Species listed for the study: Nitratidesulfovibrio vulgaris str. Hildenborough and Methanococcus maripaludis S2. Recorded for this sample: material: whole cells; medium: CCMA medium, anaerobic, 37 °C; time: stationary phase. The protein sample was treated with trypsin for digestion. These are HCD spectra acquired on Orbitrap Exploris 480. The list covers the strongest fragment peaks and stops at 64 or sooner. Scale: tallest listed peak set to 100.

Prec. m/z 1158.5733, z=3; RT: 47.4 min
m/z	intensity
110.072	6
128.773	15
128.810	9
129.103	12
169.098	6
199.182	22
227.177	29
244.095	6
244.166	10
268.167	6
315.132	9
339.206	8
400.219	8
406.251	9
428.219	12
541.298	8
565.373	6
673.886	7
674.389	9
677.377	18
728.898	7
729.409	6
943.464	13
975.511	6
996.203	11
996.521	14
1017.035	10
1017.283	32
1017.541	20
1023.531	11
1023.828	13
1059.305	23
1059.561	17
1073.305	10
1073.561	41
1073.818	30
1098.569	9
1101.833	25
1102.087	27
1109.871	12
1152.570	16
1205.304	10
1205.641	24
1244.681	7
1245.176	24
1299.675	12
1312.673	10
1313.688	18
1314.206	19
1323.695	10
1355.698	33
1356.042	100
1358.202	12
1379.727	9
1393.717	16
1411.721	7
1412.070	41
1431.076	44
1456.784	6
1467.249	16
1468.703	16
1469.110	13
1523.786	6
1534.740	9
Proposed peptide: GGEDEVRYLLEVLDNVTRHPESDLSEDMKK [60%]
Precursor neutral mass: 3472.698 Da
Peaks accounted for: H immonium (110.072); y1-H2O (129.103); b3 (244.095); y3 (406.251); y16 2+ (943.464); b19 2+ (1098.569); p-H2O 3+ (1152.570); b26-NH3 2+ (1468.703); b27 2+ (1534.740)